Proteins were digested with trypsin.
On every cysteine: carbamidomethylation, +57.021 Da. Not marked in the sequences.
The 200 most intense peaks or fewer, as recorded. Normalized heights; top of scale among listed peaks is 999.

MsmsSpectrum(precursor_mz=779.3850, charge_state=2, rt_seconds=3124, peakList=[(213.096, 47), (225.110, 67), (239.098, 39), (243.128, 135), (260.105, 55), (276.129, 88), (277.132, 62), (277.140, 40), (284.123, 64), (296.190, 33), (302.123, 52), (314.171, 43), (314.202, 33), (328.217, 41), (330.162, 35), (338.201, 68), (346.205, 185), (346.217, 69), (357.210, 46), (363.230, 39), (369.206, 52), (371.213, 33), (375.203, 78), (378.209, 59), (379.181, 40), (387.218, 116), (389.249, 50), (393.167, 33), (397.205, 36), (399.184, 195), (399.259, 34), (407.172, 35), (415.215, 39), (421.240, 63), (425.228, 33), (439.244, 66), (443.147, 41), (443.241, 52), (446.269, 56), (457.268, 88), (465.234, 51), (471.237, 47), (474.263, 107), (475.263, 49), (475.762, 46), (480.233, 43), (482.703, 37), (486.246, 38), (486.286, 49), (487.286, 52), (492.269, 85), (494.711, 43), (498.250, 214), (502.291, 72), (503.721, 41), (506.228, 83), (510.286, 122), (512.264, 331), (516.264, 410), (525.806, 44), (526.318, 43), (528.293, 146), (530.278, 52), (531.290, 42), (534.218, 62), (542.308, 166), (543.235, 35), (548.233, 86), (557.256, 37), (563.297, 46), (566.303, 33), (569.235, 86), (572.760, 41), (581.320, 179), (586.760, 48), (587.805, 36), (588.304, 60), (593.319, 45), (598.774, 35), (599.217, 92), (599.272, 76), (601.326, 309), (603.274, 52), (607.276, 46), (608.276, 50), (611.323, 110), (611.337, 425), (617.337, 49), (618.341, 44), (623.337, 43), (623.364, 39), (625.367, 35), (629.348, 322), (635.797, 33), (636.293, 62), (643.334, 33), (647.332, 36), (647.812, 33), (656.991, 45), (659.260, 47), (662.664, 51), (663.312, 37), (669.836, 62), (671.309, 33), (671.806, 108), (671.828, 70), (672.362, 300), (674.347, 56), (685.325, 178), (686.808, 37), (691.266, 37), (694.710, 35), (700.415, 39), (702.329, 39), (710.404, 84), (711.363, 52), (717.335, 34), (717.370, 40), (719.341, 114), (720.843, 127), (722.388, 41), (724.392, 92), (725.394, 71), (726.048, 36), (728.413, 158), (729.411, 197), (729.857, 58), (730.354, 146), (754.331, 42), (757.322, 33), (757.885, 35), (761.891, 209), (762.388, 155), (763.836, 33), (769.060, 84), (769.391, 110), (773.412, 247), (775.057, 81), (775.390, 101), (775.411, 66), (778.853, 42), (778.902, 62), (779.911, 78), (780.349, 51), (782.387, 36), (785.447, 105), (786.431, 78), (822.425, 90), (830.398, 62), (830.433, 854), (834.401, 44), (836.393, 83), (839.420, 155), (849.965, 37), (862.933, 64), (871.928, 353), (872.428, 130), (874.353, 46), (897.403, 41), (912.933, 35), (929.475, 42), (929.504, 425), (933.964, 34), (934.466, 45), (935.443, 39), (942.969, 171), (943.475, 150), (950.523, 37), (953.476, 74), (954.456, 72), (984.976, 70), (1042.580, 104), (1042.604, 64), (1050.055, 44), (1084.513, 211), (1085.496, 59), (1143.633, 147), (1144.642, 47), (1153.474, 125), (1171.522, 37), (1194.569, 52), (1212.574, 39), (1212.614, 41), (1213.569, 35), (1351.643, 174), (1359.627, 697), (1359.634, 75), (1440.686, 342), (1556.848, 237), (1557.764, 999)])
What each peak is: 486.286: y5 | 623.337: y6 | 724.392: y7 | 839.420: y8 | 953.476: y9 | 1084.513: y10 | 1212.574: y11 | 1359.634: y12 | 729.857: y13 2+ | 346.217: b3 | 474.263: b4 | 719.341: b6 | 635.797: b11 2+ | 685.325: b12 2+ | 1440.686: b13 | 720.843: b13 2+ | 935.443: y9-H2O | 1194.569: y11-H2O | 671.309: y12-H2O 2+ | 671.806: y12-NH3 2+ | 702.329: b6-NH3 | 1351.643: b12-H2O | 1557.764: precursor | 475.263: b4 iso1 | 725.394: y7 iso1 | 1213.569: y11 iso1
Hits:
  VVFQMNDTHPTVAV (confidence 90%)
Elemental formula: C69H108N18O21S | Calculated monoisotopic mass: 1556.7657 Da | Error: -6.6 ppm | Bonds covered: 12 of 13